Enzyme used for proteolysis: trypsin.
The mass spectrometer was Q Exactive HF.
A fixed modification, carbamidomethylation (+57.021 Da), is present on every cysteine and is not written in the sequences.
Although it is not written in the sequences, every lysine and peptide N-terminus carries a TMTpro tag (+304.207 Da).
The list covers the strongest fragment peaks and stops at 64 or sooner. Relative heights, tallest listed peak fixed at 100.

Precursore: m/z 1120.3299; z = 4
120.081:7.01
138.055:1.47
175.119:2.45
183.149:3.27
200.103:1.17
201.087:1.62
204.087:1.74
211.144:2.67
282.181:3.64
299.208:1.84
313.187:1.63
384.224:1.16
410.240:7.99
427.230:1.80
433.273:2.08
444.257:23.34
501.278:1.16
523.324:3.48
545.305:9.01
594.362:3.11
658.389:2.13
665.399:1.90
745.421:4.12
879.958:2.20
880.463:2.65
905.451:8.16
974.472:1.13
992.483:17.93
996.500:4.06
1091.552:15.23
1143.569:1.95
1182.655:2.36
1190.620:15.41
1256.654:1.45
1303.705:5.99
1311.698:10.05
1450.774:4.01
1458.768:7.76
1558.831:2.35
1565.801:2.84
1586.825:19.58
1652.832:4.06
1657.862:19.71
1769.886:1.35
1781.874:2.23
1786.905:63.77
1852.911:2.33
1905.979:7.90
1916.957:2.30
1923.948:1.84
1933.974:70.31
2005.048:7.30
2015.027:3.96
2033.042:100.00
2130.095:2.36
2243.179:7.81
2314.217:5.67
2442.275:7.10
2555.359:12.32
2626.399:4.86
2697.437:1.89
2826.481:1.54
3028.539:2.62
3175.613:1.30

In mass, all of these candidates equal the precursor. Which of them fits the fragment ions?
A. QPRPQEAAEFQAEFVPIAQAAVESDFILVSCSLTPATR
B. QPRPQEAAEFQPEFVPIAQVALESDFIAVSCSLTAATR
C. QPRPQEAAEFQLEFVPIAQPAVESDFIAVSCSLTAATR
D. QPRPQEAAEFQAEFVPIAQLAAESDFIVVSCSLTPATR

The answer is D. The matched b and y ions number 21 for A, 7 for B, 7 for C and 35 for D.

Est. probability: 0.99
Labelled peaks:
| m/z | ion |
|---|---|
| 120.081 | imm F |
| 175.119 | y1 |
| 183.149 | int. PI-28 |
| 200.103 | int. QA |
| 201.087 | int. EA |
| 211.144 | int. PI |
| 282.181 | int. PIA |
| 313.187 | int. IAQ |
| 384.224 | int. AQLA |
| 410.240 | int. PIAQ |
| 427.230 | y4-17 |
| 433.273 | b1 |
| 444.257 | y4 |
| 523.324 | int. PIAQL |
| 545.305 | y5 |
| 594.362 | int. PIAQLA |
| 658.389 | y6 |
| 745.421 | y7 |
| 905.451 | y8 |
| 974.472 | y9-18 |
| 992.483 | y9 |
| 1091.552 | y10 |
| 1182.655 | b8 |
| 1190.620 | y11 |
| 1303.705 | y12 |
| 1311.698 | b9 |
| 1450.774 | y13 |
| 1458.768 | b10 |
| 1558.831 | a11 |
| 1565.801 | y14 |
| 1586.825 | b11 |
| 1652.832 | y15 |
| 1657.862 | b12 |
| 1769.886 | b13-17 |
| 1781.874 | y16 |
| 1786.905 | b13 |
| 1852.911 | y17 |
| 1905.979 | a14 |
| 1916.957 | b14-17 |
| 1923.948 | y18 |
| 1933.974 | b14 |
| 2005.048 | a15 |
| 2015.027 | b15-18 |
| 2033.042 | b15 |
| 2130.095 | b16 |
| 2243.179 | b17 |
| 2314.217 | b18 |
| 2442.275 | b19 |
| 2555.359 | b20 |
| 2626.399 | b21 |
| 2697.437 | b22 |
| 2826.481 | b23 |
| 3028.539 | b25 |
| 3175.613 | b26 |